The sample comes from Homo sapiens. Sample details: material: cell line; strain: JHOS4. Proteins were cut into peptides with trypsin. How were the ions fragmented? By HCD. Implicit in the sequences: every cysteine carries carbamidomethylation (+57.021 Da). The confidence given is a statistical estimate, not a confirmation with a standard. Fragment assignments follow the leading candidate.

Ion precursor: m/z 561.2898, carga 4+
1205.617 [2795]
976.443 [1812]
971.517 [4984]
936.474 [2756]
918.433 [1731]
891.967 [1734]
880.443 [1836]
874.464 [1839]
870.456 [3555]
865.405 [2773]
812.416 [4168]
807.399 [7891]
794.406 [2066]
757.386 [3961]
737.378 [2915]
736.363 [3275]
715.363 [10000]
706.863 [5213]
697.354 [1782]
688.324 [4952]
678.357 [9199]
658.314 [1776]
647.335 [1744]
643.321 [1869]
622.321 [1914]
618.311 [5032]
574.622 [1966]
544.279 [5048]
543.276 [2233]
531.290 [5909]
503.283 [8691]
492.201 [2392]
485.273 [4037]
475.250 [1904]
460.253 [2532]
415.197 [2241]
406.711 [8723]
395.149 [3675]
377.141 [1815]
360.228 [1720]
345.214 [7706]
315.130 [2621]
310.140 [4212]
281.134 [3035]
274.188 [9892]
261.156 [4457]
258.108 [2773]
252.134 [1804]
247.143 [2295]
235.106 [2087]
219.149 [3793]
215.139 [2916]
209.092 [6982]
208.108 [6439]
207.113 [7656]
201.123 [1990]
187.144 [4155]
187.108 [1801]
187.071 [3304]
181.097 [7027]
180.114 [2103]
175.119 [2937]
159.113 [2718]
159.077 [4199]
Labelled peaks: y_7 at 715.363 | y_8++ at 406.711 | y_5 at 503.283 | y_3 at 345.214 | b_2-NH3 at 209.092 | b_2-H2O at 208.108 | b_12-H2O++ at 706.863 | y_6 at 618.311 | int(PPN[+0.9840]) at 310.140 | y_8 at 812.416 | y_5-H2O at 485.273 | int(REE) at 415.197 | y_8-H2O at 794.406 | y_7-H2O at 697.354 | y_16++ at 891.967
Candidates:
1. QPAYTLVDREEKPPN[+0.9840]GTPTK 90%
Modifications: deamidation on N15
Bond coverage: 6 of 19
Taxon: Homo sapiens
Observed mass: 2241.130 Da
Order not shown by the fragments: Q1-Y4, T5-K12, G16-T17, P18-K20